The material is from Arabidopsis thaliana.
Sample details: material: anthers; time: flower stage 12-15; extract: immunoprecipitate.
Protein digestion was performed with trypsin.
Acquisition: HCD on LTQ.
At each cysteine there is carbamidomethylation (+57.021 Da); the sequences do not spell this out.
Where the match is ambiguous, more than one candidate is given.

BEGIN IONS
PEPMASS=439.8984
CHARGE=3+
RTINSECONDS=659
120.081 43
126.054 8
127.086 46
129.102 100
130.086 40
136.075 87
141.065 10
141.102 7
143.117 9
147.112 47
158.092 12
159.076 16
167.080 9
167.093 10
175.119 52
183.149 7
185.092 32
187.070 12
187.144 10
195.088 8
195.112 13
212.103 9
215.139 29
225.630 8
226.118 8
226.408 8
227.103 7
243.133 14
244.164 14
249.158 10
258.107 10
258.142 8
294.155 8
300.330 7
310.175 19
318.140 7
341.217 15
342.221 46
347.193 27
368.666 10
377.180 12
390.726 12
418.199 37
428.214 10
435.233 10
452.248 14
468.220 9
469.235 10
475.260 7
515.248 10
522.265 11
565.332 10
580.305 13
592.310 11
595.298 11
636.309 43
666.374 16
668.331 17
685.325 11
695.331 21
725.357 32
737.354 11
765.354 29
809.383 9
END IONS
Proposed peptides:
1. KDAAEHTLAAYK: 99%
Modified residues: none
Elemental formula: C58H92N16O19
Monoisotopic mass: 1316.6725 Da
Error: +0.7 ppm
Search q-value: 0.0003
Observed mass: 1316.673 Da
Interpreted peaks:
m/z 147.112: y(1)
m/z 310.175: y(2)
m/z 452.248: y(4)
m/z 565.332: y(5)
m/z 666.374: y(6)
m/z 595.298: y(11)++
m/z 515.248: b(5)
m/z 377.180: b(7)++
m/z 469.235: b(9)++
m/z 129.102: y(1)-H2O
m/z 130.086: y(1)-NH3
m/z 226.118: b(2)-H2O
m/z 227.103: b(2)-NH3
m/z 185.092: b(4)-NH3++
m/z 318.140: b(6)-NH3++
m/z 368.666: b(7)-NH3++
m/z 258.107: internal DAA
m/z 136.075: immonium Y